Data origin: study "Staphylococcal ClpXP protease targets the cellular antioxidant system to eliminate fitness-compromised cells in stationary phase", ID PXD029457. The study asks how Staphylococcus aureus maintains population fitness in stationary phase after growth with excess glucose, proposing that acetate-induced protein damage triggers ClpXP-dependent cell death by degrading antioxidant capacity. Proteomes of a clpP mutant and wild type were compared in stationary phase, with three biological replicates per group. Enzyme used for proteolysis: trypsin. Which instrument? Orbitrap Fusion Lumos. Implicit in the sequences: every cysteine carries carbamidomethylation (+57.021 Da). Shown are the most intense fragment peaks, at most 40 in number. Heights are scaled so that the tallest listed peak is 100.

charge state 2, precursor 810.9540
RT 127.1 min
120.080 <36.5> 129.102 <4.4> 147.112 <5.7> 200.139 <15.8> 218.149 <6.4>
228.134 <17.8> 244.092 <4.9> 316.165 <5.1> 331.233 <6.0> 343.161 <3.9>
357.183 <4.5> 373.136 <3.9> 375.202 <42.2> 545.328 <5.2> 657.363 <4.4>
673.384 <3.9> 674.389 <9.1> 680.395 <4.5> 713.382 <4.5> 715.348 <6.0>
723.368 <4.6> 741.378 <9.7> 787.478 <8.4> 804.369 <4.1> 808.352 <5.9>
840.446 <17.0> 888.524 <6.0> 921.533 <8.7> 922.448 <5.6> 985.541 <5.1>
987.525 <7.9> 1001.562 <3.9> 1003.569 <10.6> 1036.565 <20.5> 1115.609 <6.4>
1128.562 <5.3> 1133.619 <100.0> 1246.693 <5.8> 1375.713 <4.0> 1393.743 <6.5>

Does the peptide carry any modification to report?
Yes, the peptide has deamidation on N6.

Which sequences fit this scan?
NLFLPN[+0.9840]GALSSLVFK [0.99]

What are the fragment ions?
1133.62 [y11]; 375.20 [b3]; 120.08 [imm F]; 1036.57 [y10]; 228.13 [b2]; 200.14 [a2]; 921.53 [y9]; 1115.61 [y11-H2O]; 1246.69 [y12]; 147.11 [y1]; 244.09 [internal-N[+0.9840]GA]; 680.40 [y6]; 129.10 [y1-H2O]